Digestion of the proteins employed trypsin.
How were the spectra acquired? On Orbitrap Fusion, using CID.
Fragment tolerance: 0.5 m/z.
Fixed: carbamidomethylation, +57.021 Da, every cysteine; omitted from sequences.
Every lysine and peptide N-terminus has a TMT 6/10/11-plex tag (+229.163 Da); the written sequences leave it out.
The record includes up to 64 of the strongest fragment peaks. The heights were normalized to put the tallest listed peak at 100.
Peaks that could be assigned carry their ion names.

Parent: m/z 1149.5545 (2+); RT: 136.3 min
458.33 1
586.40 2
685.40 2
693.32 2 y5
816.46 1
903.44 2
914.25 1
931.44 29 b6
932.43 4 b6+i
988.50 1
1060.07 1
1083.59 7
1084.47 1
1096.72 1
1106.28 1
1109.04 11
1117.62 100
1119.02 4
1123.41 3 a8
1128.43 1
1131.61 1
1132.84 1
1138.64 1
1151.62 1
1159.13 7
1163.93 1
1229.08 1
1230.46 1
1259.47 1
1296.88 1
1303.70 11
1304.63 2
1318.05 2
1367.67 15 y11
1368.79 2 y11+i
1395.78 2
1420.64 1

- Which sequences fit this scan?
  NNQVMDGYPM(+15.99)PIGQFWR
Confidence in the match: very strong

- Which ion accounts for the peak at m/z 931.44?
  At m/z 931.44: b6, corresponding to the first 6 residues (NNQVMD), charge 1+.

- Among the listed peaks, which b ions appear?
  b6.